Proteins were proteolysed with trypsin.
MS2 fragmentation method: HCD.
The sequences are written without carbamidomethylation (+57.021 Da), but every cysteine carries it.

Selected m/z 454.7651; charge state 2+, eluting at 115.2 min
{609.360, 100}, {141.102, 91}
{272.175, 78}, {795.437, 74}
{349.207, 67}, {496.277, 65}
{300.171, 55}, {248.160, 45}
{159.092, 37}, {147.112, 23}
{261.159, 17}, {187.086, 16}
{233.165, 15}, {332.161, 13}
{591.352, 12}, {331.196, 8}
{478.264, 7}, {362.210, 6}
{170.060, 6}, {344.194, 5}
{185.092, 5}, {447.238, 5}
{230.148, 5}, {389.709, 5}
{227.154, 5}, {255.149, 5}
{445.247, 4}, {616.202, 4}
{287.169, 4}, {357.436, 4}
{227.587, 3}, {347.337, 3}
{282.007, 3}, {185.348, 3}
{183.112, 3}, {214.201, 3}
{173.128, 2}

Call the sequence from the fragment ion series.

Precursor at m/z 454.7651 and 2+, hence neutral mass 907.516 Da.

y ions, from the C-terminus, starting at water plus a proton (19.018):
y1 147.112: +128.094 = K
y2 248.160: +101.048 = T
y3 349.207: +101.047 = T
y4 496.277: +147.070 = F
y5 609.360: +113.083 = L/I
y6 795.437: +186.077 = W
Remaining mass between the last y ion and MH+: 113.09 = L/I

IWLFTTK, calculated mass 907.517 Da, is the peptide that was matched. The steps do not tell L from I, so the letters chosen there are not shown by the ladders.

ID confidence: very strong, 99%
Assigned peaks:
y1	147.112
immonium W	159.092
y2-H2O	230.148
LF-CO internal	233.165
y2	248.160
LF internal	261.159
a2	272.175
b2	300.171
y3-H2O	331.196
LFT-H2O internal	344.194
y3	349.207
LFT internal	362.210
y6-NH3(2+)	389.709
WLF internal	447.238
y4-H2O	478.264
y4	496.277
y5-H2O	591.352
y5	609.360
y6	795.437